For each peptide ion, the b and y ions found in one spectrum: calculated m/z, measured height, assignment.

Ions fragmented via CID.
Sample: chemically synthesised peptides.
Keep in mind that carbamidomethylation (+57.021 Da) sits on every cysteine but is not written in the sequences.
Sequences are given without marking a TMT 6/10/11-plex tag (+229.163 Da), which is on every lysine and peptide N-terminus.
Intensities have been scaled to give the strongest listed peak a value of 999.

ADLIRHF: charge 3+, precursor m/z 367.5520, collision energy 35
| 166.086 | 300 | "y1+",
| 230.127 | 80 | "y3++",
| 286.669 | 50 | "y4++",
| 301.207 | 10 | "b1+",
| 303.145 | 90 | "y2+",
| 343.211 | 999 | "y5++",
| 399.755 | 170 | "b5++",
| 400.724 | 100 | "y6++",
| 416.234 | 589 | "b2+",
| 459.246 | 260 | "y3+",
| 468.285 | 849 | "b6++",
| 529.318 | 140 | "b3+",
| 572.330 | 60 | "y4+",
| 642.402 | 10 | "b4+",
| 798.503 | 20 | "b5+"

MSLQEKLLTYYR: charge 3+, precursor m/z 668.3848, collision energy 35
| 338.182 | 80 | "y2+",
| 361.211 | 180 | "b1+",
| 414.734 | 10 | "y6++",
| 448.243 | 160 | "b2+",
| 501.246 | 160 | "y3+",
| 561.327 | 210 | "b3+",
| 588.347 | 599 | "b6++",
| 593.363 | 939 | "y7++",
| 602.293 | 260 | "y4+",
| 644.889 | 999 | "b7++",
| 657.885 | 140 | "y8++",
| 689.385 | 190 | "b4+",
| 701.431 | 999 | "b8++",
| 715.377 | 220 | "y5+",
| 721.914 | 230 | "y9++",
| 751.954 | 929 | "b9++",
| 778.456 | 230 | "y10++",
| 818.428 | 380 | "b5+",
| 821.972 | 909 | "y11++",
| 828.461 | 200 | "y6+",
| 833.486 | 500 | "b10++",
| 915.018 | 649 | "b11++",
| 1185.719 | 30 | "y7+",
| 1288.770 | 20 | "b7+",
| 1314.762 | 20 | "y8+",
| 1401.854 | 10 | "b8+"

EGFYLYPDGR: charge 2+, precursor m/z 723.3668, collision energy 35
| 232.140 | 450 | "y2+",
| 359.213 | 80 | "b1+",
| 416.234 | 40 | "b2+",
| 444.220 | 80 | "y4+",
| 563.303 | 130 | "b3+",
| 607.283 | 70 | "y5+",
| 726.366 | 60 | "b4+",
| 839.450 | 280 | "b5+",
| 883.431 | 80 | "y7+",
| 1002.513 | 420 | "b6+",
| 1030.499 | 30 | "y8+",
| 1087.521 | 140 | "y9+",
| 1214.593 | 999 | "b8+",
| 1271.615 | 30 | "b9+"